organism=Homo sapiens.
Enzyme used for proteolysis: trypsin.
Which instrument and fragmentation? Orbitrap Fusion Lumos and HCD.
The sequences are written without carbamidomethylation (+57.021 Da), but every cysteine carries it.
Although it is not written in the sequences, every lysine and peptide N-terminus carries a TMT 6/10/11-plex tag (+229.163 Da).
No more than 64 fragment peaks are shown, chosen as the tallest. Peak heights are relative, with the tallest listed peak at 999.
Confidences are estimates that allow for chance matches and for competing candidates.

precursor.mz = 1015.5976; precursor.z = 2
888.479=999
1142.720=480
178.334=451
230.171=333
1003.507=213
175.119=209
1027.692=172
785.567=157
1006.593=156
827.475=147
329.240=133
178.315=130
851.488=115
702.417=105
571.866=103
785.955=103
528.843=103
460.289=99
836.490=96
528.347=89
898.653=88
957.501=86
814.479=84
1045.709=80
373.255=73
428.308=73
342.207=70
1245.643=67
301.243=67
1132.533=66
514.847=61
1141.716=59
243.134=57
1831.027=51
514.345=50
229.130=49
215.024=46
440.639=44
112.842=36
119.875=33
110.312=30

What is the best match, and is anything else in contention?
VVKLEN[Deamidated]GEIETIAR - 99%

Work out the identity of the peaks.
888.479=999 [y_8]
1142.720=480 [b_6]
178.334=451 [n/a]
230.171=333 [tag ion]
1003.507=213 [y_9]
175.119=209 [y_1]
1027.692=172 [b_5]
785.567=157 [b_3]
1006.593=156 [parent-H2O 2+]
827.475=147 [b_11-H2O 2+]
329.240=133 [b_1]
178.315=130 [n/a]
851.488=115 [y_13 2+]
702.417=105 [y_6]
571.866=103 [n/a]
785.955=103 [b_10 2+]
528.843=103 [n/a]
460.289=99 [y_4]
836.490=96 [b_11 2+]
528.347=89 [n/a]
898.653=88 [b_4]
957.501=86 [n/a]
814.479=84 [n/a]
1045.709=80 [n/a]
373.255=73 [n/a]
428.308=73 [b_2]
342.207=70 [n/a]
1245.643=67 [y_11]
301.243=67 [a_1]
1132.533=66 [n/a]
514.847=61 [n/a]
1141.716=59 [n/a]
243.134=57 [internal LE]
1831.027=51 [n/a]
514.345=50 [n/a]
229.130=49 [y_2-NH3]
215.024=46 [n/a]
440.639=44 [n/a]
112.842=36 [n/a]
119.875=33 [n/a]
110.312=30 [n/a]